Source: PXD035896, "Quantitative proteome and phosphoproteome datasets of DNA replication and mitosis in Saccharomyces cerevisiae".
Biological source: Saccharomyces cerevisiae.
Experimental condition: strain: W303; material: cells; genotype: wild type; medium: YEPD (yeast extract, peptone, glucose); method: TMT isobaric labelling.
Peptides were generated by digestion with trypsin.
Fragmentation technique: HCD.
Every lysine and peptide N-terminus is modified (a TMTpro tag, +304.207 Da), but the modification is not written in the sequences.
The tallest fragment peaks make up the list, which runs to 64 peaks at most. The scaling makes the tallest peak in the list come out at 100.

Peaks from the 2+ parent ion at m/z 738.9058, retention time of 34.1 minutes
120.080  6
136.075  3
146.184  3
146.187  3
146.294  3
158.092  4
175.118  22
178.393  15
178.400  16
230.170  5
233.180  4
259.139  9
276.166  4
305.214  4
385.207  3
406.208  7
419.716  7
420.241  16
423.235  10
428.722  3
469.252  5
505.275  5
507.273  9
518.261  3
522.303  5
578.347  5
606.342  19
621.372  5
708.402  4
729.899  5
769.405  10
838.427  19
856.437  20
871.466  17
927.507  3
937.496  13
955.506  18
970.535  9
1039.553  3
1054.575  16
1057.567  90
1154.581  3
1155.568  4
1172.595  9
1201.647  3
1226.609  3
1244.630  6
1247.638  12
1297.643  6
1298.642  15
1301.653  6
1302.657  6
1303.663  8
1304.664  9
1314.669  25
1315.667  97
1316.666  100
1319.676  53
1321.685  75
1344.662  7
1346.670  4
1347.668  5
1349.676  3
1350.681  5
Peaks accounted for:
120.080  imm. F
136.075  imm. Y
158.092  y1-NH3
175.118  y1
259.139  y2-NH3
276.166  y2
305.214  whole tag
406.208  y3-NH3
420.241  b1
423.235  y3
505.275  y4-NH3
507.273  b2
522.303  y4
578.347  a3
606.342  b3
621.372  y5
708.402  y6
729.899  parent-H2O²⁺
769.405  b4
838.427  b5-H2O
856.437  b5
871.466  y7
927.507  a6
937.496  b6-H2O
955.506  b6
970.535  y8
1039.553  y9-H2O
1054.575  b7
1057.567  y9
1201.647  b8
Plausible peptides:
#1 DSVYSVVFTR | 0.99
Modified residues: only the fixed ones | Chemical formula: C61[13C]7H106N14[15N]2O20 | Error: +1.7 ppm | Share of listed intensity explained: 41% | Cleavages seen: 9 of 9 | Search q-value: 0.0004 | From protein: General transcriptional corepressor TUP1 (TUP1, P16649) | Protein's organism: Saccharomyces cerevisiae | Measured neutral mass: 1475.797 Da | Residues whose order the peaks leave open: none